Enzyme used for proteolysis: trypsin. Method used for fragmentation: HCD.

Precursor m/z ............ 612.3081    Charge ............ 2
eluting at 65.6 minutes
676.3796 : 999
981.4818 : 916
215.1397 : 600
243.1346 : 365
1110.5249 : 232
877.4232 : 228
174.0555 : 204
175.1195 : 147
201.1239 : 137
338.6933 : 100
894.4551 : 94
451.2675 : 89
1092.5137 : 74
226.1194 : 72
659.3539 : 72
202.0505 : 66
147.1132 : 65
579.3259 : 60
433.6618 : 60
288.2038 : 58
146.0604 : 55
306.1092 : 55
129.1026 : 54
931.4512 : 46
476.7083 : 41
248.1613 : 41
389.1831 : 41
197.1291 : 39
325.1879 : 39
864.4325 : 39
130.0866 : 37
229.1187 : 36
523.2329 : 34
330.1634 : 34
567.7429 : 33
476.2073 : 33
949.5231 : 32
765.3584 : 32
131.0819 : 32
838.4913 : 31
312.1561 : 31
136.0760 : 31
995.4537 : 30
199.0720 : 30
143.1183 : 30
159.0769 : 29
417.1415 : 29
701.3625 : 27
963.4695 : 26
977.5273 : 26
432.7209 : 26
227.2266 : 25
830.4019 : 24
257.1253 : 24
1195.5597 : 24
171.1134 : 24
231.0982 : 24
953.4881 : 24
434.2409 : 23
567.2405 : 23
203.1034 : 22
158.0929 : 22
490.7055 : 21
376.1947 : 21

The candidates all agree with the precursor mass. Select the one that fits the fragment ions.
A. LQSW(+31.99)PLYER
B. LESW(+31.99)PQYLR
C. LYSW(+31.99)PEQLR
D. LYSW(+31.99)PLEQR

The answer is B. Totals of matched b and y ions: 2 for A, 11 for B, 3 for C and 2 for D.

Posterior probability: 0.90
Annotated peaks:
immonium Y: 136.0760
y_1-NH3: 158.0929
y_1: 175.1195
a_2: 215.1397
PQ internal: 226.1194
b_2: 243.1346
y_2: 288.2038
SW(+31.99) internal: 306.1092
b_3-H2O: 312.1561
b_3: 330.1634
y_5++: 338.6933
PQY internal: 389.1831
y_3-NH3: 434.2409
y_3: 451.2675
y_4: 579.3259
y_5-NH3: 659.3539
y_5: 676.3796
y_6-NH3: 877.4232
y_6: 894.4551
y_7-H2O: 963.4695
y_7: 981.4818
y_8-H2O: 1092.5137
y_8: 1110.5249